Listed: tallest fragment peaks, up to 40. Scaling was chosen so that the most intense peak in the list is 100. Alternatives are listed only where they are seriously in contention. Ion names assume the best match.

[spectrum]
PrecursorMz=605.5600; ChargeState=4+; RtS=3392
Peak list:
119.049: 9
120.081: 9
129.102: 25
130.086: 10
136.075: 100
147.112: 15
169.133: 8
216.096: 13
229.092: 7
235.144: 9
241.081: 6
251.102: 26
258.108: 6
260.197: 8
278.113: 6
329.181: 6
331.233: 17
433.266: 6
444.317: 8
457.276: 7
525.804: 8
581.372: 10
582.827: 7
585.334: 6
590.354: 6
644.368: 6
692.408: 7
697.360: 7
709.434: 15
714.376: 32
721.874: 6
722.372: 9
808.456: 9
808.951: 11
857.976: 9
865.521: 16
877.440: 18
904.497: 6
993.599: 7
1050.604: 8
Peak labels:
147.112: y1
260.197: y2
331.233: y3
444.317: y4
581.372: y5
709.434: y6
865.521: y8
433.266: y8 2+
1050.604: y11
525.804: y11 2+
457.276: b4
585.334: b5
714.376: b6
877.440: b7
129.102: y1-H2O
130.086: y1-NH3
692.408: y6-NH3
216.096: int. SQ
258.108: int. QE
329.181: int. SQI
136.075: immonium Y
Best match: KSQIQEYVDYN[+0.9840]GGAGVQHIALK
Certainty: 65%
Other contenders: KSQIQEYVDYNGGAGVQHIALK via the M+1 peak - 35%
From protein: 4-hydroxyphenylpyruvate dioxygenase (HPD, P32754)
Taxon: Homo sapiens

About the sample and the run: Taxon: Homo sapiens. Digestion enzyme: trypsin. Dissociation method: HCD.